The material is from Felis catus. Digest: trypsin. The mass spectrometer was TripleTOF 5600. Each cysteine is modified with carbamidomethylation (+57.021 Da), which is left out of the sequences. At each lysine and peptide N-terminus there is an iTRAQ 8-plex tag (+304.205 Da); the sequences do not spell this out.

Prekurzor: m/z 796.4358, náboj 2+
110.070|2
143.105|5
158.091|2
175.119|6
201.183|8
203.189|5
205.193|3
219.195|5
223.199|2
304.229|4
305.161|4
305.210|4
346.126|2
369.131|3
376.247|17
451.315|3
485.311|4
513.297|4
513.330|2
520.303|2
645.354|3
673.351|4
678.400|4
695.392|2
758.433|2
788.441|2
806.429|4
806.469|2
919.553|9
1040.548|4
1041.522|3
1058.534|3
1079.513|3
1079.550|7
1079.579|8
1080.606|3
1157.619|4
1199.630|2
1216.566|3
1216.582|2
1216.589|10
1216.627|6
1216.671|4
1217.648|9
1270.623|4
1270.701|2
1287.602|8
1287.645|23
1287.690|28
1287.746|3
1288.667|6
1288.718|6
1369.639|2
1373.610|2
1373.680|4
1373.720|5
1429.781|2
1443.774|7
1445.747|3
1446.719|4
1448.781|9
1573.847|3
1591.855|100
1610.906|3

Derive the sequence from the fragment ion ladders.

The precursor is at m/z 796.4358, its charge is 2+, and its neutral mass is 1590.857 Da.

y ladder, read from the C-terminal end, beginning with water plus a proton (19.018):
y1 175.119: +156.101 = R
y 678.400: +503.281 = unidentified residues
y 806.469: +128.069 = Q
y 919.553: +113.084 = L/I
y 1079.579: +160.026 = C(+57.02)
y 1216.627: +137.048 = H
What remains between the final y ion and the whole peptide (MH+)? 375.24 = A with the terminal +304.21

The b-ion series, read from the N-terminus, with a start of 1.007 (one proton):
b1 376.247: +375.240 = A with the terminal +304.21
b3 673.351: +297.104 = maybe C(+57.02) + H; order not shown
b 1058.534: +385.183 = unidentified residues
b 1157.619: +99.085 = V
b 1270.701: +113.082 = L/I
Gap from the last b ion to MH+ - H2O: 303.15 = maybe F + R, or M(+15.99) + R; order not shown

Given the precursor mass, the b ion at 1058.534 and the y ion at 678.400 break bonds that are 144.06 apart: maybe G + S; order not shown
Given the precursor mass, the b ion at 1270.701 and the y ion at 175.119 break bonds that are 147.05 apart: F

From these steps alone: AHCLQ[144.06 Da]VLFR. Any L could be I.

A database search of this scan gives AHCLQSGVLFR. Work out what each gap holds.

144.06 Da is SG, whose residues add up to 144.053.
Its calculated mass is 1590.861 Da, and the precursor gives 1590.857.

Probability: 0.99
Peak assignments: [(376.25, "b1"), (919.55, "y8"), (1079.58, "y9"), (175.12, "y1"), (1216.63, "y10"), (1157.62, "b8"), (673.35, "b3"), (1040.55, "b7-H2O"), (678.40, "y6"), (305.16, "y2-NH3"), (485.31, "a2"), (1041.52, "b7-NH3"), (645.35, "a3"), (1058.53, "b7"), (1199.63, "y10-NH3"), (110.07, "immonium H"), (788.44, "y7-H2O"), (1270.70, "b9"), (806.47, "y7"), (158.09, "y1-NH3")]